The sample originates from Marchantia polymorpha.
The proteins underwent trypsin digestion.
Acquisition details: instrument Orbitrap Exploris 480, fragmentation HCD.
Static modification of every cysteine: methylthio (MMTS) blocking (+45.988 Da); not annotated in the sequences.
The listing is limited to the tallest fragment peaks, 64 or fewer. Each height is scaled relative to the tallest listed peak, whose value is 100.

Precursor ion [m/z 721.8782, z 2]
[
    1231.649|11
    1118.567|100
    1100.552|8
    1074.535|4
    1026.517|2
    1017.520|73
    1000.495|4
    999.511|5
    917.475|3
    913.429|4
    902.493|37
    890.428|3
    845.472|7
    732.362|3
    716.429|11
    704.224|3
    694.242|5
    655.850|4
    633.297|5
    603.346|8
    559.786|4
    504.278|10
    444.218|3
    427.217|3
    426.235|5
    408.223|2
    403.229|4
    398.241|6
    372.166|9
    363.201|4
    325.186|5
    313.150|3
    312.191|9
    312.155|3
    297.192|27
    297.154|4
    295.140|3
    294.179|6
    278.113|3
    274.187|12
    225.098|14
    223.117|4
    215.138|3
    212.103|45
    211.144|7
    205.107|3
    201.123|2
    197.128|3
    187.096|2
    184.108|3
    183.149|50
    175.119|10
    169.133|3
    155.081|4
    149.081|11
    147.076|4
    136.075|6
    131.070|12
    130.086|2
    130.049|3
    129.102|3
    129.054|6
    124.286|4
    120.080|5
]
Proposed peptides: {"GGPITN[Deamidated]GELVTEVR": 0.99}
Formula: C61H103N17O23
Calculated monoisotopic mass: 1441.7413 Da
Explained intensity: 77%
Bonds covered: 11 of 13
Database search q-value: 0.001
Neutral mass: 1441.742 Da
Residues the ladder does not order: G1-P3
Fragment assignments: y(1)+ = 175.119, y(2)+ = 274.187, y(3)+ = 403.229, y(4)+ = 504.278, y(5)+ = 603.346, y(6)+ = 716.429, y(7)+ = 845.472, y(8)+ = 902.493, y(9)+ = 1017.520, y(10)+ = 1118.567, y(10)++ = 559.786, y(11)+ = 1231.649, b(3)+ = 212.103, b(4)+ = 325.186, b(5)+ = 426.235, y(9)-H2O+ = 999.511, y(9)-NH3+ = 1000.495, y(10)-H2O+ = 1100.552, y(12)-H2O++ = 655.850, b(5)-H2O+ = 408.223, a(3)+ = 184.108, a(4)+ = 297.192, a(5)+ = 398.241, internal GP = 155.081, internal PI-CO = 183.149, internal IT-H2O = 197.128, internal VT = 201.123, internal PI = 211.144, internal IT = 215.138, internal PIT-H2O = 294.179, internal PIT = 312.191, internal PITN[Deamidated] = 427.217